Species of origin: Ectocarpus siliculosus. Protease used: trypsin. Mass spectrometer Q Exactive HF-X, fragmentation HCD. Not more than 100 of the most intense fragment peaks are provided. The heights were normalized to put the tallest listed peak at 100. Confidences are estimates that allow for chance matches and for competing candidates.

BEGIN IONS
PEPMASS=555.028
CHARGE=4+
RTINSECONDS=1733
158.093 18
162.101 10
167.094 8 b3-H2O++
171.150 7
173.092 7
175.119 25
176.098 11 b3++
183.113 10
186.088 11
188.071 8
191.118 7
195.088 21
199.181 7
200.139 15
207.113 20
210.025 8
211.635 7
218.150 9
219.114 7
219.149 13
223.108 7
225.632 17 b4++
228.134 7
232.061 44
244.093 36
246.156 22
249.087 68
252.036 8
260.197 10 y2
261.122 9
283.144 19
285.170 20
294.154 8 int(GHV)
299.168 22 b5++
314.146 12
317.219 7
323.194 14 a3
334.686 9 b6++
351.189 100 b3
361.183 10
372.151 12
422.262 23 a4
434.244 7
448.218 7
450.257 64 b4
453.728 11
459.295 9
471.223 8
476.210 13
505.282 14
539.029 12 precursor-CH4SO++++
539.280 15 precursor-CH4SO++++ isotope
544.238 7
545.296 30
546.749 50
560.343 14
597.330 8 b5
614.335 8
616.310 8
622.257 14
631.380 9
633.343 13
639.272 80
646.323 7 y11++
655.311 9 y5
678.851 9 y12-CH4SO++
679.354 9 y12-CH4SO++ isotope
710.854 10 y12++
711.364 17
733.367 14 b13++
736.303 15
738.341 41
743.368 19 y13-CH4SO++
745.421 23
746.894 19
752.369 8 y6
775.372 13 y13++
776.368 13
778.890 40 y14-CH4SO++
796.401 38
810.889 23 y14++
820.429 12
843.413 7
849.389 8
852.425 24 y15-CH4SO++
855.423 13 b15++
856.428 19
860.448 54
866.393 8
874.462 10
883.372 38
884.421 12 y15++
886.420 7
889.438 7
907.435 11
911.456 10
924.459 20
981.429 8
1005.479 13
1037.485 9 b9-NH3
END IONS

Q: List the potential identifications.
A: RGHVFAEEQRPGTPM[Oxidation]M[Oxidation]TLK
Confidence: secure, 99%
Other possibilities: -

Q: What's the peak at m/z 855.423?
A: The ion b15++ accounts for m/z 855.423: the first 15 residues (RGHVFAEEQRPGTPM), charge 2+.

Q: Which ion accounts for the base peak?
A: The m/z 351.189 peak is b3, meaning the first 3 residues (RGH), charge 1+.